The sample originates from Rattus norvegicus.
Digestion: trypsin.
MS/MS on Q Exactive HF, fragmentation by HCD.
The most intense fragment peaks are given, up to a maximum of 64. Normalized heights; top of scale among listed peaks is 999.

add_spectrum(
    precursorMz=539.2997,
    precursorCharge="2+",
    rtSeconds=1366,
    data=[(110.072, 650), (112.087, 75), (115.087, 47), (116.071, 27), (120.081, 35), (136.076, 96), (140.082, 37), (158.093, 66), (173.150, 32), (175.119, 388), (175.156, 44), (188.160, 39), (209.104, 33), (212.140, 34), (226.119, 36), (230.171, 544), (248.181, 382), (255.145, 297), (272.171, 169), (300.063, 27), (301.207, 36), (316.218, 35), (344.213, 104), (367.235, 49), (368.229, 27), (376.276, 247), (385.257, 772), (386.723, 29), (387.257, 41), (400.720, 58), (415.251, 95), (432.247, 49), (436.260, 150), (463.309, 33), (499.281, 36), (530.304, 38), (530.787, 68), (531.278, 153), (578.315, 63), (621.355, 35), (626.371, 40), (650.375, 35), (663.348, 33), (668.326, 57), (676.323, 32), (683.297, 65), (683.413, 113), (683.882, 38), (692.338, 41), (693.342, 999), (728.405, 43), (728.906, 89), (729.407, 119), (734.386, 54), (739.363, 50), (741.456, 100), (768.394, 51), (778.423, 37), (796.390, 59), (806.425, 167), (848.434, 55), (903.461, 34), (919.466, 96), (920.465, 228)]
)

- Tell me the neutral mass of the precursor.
  Multiplying (m/z − 1.00728) by 2 gives a neutral mass of 1076.585 Da.

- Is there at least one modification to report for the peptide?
  Yes, list a TMT 6/10/11-plex tag on the N-terminus.

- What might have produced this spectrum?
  {"[TMT6plex]-NAYDIPR": "99%"}

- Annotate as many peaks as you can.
  112.087 = Imm-R-NH3; 136.076 = Imm-Y; 158.093 = y1-NH3; 175.119 = y1; 230.171 = tag ion; 255.145 = y2-NH3; 272.171 = y2; 316.218 = a1; 344.213 = b1; 368.229 = y3-NH3; 385.257 = y3; 387.257 = a2; 415.251 = b2; 530.787 = parent-NH3 2+; 578.315 = b3; 663.348 = y5; 693.342 = b4; 734.386 = y6; 806.425 = b5